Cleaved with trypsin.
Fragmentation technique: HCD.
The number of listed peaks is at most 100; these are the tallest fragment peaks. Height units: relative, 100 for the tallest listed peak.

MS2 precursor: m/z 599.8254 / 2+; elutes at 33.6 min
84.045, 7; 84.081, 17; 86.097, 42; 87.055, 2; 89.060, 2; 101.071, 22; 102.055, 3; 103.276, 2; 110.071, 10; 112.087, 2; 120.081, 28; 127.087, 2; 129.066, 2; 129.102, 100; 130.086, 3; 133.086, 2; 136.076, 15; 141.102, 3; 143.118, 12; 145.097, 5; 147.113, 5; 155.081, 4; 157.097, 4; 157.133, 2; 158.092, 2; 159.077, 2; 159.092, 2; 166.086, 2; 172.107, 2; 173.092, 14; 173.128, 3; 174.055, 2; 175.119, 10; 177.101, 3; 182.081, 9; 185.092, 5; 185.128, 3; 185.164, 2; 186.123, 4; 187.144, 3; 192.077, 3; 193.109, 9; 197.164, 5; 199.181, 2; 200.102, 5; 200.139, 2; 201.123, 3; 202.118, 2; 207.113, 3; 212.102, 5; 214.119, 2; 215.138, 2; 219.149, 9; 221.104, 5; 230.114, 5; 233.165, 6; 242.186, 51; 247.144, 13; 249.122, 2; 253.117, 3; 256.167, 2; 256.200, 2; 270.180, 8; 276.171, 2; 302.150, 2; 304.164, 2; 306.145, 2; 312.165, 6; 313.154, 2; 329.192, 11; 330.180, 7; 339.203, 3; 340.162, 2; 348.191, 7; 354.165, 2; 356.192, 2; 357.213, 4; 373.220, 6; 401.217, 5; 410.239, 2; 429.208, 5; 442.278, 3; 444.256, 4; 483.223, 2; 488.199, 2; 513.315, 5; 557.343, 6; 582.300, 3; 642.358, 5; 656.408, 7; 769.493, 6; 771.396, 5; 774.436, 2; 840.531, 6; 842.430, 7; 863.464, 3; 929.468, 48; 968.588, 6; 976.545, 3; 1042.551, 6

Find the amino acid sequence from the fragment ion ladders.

The precursor's neutral mass is 1197.636 Da, given m/z 599.8254 and charge 2+.

The y series is read from the C-terminus and starts from water plus a proton (19.018):
y1 175.119: +156.101 = R
y3 329.192: +154.073 = maybe G + P; order not shown
y4 442.278: +113.086 = L/I
y5 513.315: +71.037 = A
y6 642.358: +129.043 = E
y7 771.396: +129.038 = E
y8 842.430: +71.034 = A
y9 929.468: +87.038 = S
y10 1042.551: +113.083 = L/I
Spacing between the final y ion and MH+: 156.09 = V with the terminal +57.02

The b series is read from the N-terminus and starts from a proton (1.007):
b1 157.097: +156.090 = V with the terminal +57.02
b2 270.180: +113.083 = L/I
b3 357.213: +87.033 = S

That gives (cam)-VLSAEEAL[154.073]R; these steps do not settle the rest. L is written for L/I.

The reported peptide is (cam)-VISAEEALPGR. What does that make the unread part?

154.073 = PG (calculated 154.074)
The whole peptide comes to 1197.635 Da, against 1197.636 measured.

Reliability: 85%
Explained peaks: 84.045 is E-H2O immonium; 86.097 is L/I immonium; 102.055 is E immonium; 112.087 is R-NH3 immonium; 127.087 is int. PG-CO; 129.102 is a(1); 155.081 is int. PG; 157.097 is b(1); 157.133 is int. AL-CO; 158.092 is y(1)-NH3; 159.077 is int. SA; 173.128 is int. IS-CO; 175.119 is y(1); 185.128 is int. AL; 201.123 is int. IS; 242.186 is a(2); 270.180 is b(2); 312.165 is y(3)-NH3; 329.192 is y(3); 339.203 is b(3)-H2O; 357.213 is b(3); 410.239 is b(4)-H2O; 442.278 is y(4); 513.315 is y(5); 642.358 is y(6); 771.396 is y(7); 842.430 is y(8); 929.468 is y(9); 1042.551 is y(10)